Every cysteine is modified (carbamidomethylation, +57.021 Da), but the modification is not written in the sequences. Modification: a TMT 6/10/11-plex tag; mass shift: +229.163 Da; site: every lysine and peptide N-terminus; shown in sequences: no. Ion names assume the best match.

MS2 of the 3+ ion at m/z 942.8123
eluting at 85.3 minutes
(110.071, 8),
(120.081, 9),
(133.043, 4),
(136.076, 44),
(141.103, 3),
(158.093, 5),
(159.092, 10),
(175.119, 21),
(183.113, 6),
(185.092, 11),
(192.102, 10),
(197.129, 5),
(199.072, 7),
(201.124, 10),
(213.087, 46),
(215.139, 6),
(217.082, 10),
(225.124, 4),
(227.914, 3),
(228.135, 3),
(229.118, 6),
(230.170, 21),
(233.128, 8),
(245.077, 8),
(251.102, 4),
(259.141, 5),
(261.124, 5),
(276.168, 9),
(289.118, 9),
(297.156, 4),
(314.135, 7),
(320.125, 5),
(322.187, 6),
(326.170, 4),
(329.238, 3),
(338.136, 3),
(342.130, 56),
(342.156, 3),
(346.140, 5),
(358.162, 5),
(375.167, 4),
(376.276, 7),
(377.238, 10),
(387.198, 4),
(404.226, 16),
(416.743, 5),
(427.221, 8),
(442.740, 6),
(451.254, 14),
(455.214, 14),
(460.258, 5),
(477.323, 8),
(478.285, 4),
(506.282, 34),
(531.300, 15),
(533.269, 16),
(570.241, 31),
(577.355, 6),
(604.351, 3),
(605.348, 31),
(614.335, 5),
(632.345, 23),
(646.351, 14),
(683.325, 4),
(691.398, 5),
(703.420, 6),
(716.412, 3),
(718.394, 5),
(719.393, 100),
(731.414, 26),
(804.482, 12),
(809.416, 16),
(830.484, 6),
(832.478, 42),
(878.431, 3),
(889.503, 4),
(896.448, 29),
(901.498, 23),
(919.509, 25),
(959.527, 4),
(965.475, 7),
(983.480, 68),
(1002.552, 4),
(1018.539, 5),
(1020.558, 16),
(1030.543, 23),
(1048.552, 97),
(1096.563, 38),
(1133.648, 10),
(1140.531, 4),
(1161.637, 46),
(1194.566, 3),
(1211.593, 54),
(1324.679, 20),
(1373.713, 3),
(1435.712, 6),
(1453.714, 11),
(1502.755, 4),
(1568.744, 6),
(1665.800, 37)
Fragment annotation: 175.119 [y1] | 276.168 [y2] | 404.226 [y3] | 533.269 [y4] | 646.351 [y5] | 809.416 [y6] | 896.448 [y7] | 983.480 [y8] | 1096.563 [y9] | 1211.593 [y10] | 1324.679 [y11] | 1453.714 [y12] | 1568.744 [y13] | 1665.800 [y14] | 377.238 [b1] | 506.282 [b2] | 605.348 [b3] | 719.393 [b4] | 832.478 [b5] | 919.509 [b6] | 1048.552 [b7] | 1161.637 [b8] | 1373.713 [b10] | 1502.755 [b11] | 158.093 [y1-NH3] | 259.141 [y2-NH3] | 387.198 [y3-NH3] | 878.431 [y7-H2O] | 965.475 [y8-H2O] | 1194.566 [y10-NH3] | 1435.712 [y12-H2O] | 901.498 [b6-H2O] | 1030.543 [b7-H2O] | 478.285 [a2] | 577.355 [a3] | 691.398 [a4] | 804.482 [a5] | 1020.558 [a7] | 1133.648 [a8] | 183.113 [int(IS-H2O)] | 185.092 [int(PD-CO)] | 199.072 [int(SE-H2O)] | 201.124 [int(IS)] | 213.087 [int(PD)] | 217.082 [int(SE)] | 228.135 [int(NI)] | 229.118 [int(EV)] | 245.077 [int(DE)] | 251.102 [int(SY)] | 320.125 [int(SSY-H2O)] | 326.170 [int(LPD)] | 338.136 [int(SSY)] | 342.130 [int(PDE)] | 358.162 [int(DEI)] | 427.221 [int(SELP)] | 455.214 [int(ELPD)] | 570.241 [int(PDEID)] | 683.325 [int(PDEIDI)] | 120.081 [imm F] | 136.076 [imm Y] | 230.170 [cleaved tag]
Assignment: FEVNISELPDEIDISSYIEQTR
Probability correct: 0.99
Modifications: only the fixed ones; Theoretical neutral mass: 2825.4174 Da; Cleavages seen: 21 of 21; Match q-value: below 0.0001; Protein's organism: Homo sapiens; Measured neutral mass: 2825.415 Da; Residues the ladder does not order: none

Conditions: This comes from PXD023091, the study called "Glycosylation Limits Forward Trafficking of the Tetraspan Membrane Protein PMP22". Source species: Homo sapiens. The sample: strain: HEK293; material: cell lysate; treatment: anti-myc co-immunoprecipitation (PMP22 bait); extract: anti-myc immunoprecipitate; method: TMT 6-plex, MudPIT LC-MS/MS. Protease for the digest: trypsin. Note that fragmentation was by HCD.